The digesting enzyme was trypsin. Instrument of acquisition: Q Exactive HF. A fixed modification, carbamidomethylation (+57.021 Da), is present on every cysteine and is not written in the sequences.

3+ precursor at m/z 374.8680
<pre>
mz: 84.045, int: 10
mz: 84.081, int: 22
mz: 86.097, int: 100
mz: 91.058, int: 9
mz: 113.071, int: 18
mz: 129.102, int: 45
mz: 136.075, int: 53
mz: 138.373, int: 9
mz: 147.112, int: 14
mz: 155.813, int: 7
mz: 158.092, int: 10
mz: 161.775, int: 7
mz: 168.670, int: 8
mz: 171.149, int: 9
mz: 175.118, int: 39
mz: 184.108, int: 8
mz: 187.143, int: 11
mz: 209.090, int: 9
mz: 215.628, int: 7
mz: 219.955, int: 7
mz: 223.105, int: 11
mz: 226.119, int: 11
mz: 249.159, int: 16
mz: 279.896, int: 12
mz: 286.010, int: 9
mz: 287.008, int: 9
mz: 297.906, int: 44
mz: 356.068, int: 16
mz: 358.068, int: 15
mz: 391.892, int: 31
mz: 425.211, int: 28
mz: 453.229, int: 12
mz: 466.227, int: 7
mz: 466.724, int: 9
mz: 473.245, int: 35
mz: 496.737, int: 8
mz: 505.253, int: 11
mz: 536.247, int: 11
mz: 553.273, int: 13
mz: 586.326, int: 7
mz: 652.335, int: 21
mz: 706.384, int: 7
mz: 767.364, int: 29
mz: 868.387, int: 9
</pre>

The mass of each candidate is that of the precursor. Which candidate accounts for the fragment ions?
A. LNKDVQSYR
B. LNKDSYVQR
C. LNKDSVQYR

A, i.e. LNKDVQSYR.

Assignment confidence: very high
Peak annotations:
84.045 → Imm-Q-NH3
84.081 → Imm-K-NH3
86.097 → Imm-L/I
136.075 → Imm-Y
158.092 → y1-NH3
175.118 → y1
425.211 → y3
466.227 → b8-NH3^2
496.737 → y8-NH3^2
505.253 → y8^2
536.247 → y4-NH3
553.273 → y4
652.335 → y5
767.364 → y6